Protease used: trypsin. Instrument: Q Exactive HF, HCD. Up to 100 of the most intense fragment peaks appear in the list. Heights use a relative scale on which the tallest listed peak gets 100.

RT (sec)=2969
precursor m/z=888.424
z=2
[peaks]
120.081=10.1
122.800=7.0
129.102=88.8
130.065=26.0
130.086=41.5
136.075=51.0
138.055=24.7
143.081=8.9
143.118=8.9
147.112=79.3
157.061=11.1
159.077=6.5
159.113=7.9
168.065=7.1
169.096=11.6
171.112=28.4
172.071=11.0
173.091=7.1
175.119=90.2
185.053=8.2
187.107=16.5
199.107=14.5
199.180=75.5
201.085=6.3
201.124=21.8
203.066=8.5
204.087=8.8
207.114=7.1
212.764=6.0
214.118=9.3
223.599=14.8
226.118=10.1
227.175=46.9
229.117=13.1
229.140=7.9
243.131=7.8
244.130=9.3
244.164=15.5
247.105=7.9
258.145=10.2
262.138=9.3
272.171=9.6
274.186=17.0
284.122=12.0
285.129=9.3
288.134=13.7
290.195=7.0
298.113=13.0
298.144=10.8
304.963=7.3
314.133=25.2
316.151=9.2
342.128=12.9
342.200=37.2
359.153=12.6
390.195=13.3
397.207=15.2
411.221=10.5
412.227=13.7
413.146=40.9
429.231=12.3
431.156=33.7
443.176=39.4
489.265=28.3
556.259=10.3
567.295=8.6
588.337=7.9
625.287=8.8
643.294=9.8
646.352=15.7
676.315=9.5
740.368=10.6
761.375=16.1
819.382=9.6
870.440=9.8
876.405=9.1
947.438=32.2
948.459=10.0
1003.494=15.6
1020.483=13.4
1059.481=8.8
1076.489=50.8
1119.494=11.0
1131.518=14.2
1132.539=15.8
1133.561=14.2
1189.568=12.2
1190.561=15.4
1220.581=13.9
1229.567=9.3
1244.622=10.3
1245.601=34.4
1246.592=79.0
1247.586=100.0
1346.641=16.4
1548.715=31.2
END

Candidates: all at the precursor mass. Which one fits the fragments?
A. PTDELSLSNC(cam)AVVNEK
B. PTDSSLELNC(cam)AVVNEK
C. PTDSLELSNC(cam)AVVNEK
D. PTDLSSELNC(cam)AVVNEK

It's A: PTDELSLSNC(cam)AVVNEK. The b and y ions that match come to 12 for A, 6 for B, 10 for C and 6 for D.

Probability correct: 0.99
Annotated peaks:
129.102: y1-18
130.086: y1-17
147.112: y1
171.112: a2
199.107: b2
258.145: y2-18
314.133: b3
390.195: y3
443.176: b4
489.265: y4
556.259: b5
588.337: y5
625.287: b6-18
643.294: b6
1020.483: y9
1133.561: y10
1220.581: y11